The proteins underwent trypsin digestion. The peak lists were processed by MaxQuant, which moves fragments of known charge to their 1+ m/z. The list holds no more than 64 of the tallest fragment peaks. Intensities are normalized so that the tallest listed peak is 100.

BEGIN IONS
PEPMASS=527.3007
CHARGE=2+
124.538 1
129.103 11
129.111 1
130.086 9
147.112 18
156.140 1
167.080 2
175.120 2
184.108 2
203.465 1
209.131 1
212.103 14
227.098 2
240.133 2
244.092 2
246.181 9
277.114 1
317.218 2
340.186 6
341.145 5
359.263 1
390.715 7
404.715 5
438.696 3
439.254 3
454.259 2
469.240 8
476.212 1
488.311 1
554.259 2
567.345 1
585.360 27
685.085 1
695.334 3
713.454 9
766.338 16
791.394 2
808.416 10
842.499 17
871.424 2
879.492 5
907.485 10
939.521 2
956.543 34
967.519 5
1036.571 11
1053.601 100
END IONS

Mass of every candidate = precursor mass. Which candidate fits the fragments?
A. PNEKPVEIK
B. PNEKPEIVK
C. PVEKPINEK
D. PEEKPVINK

B, PNEKPEIVK.

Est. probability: 99%
What each peak is: 147.112: y1; 246.181: y2; 359.263: y3; 488.311: y4; 585.360: y5; 713.454: y6; 842.499: y7; 956.543: y8; 212.103: b2; 341.145: b3; 469.240: b4; 695.334: b6; 808.416: b7; 404.715: b7 2+; 907.485: b8; 129.103: y1-H2O; 130.086: y1-NH3; 567.345: y5-H2O; 939.521: y8-NH3; 791.394: b7-NH3; 184.108: a2; 879.492: a8; 244.092: int(NE); 340.186: int(PEI); 439.254: int(PEIV)